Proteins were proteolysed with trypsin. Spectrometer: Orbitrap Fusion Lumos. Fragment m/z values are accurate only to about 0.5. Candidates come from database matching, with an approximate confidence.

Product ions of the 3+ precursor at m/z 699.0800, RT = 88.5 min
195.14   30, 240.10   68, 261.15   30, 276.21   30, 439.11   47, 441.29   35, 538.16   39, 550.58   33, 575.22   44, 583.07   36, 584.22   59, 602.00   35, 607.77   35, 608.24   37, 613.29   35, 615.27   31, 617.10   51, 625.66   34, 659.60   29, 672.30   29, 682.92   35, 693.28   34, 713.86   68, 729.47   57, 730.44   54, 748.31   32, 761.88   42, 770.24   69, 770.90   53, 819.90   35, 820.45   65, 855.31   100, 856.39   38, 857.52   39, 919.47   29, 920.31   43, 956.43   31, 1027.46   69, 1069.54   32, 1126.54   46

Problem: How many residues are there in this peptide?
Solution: Residues: 21.

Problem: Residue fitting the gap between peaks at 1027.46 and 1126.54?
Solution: Observed difference: 99.08. Matching residue: valine (V). Residue mass: 99.07.

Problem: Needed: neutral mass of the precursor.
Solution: 2094.218 Da, from (m/z − 1.00728) × 3.

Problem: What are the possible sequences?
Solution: GTVQAVLGDKVAVQGVNIAKK 99%

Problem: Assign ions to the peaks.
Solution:
m/z 441.29: y4-H2O
m/z 672.30: y6
m/z 693.28: prec-H2O+++
m/z 713.86: y14++
m/z 729.47: y7
m/z 761.88: b16++
m/z 770.24: y15++
m/z 820.45: y16++
m/z 855.31: y17++
m/z 857.52: y8
m/z 919.47: y18++
m/z 956.43: y9
m/z 1027.46: y10
m/z 1126.54: y11

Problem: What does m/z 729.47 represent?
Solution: The ion observed at m/z 729.47 is y7. It represents the last 7 residues (GVNIAKK), charge 1+.

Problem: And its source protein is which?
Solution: Large ribosomal subunit protein uL24 (rplX, Q0K630), residues 22 to 42.

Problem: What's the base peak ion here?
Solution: At m/z 855.31 the ion is y17++, which denotes the last 17 residues (AVLGDKVAVQGVNIAKK), charge 2+.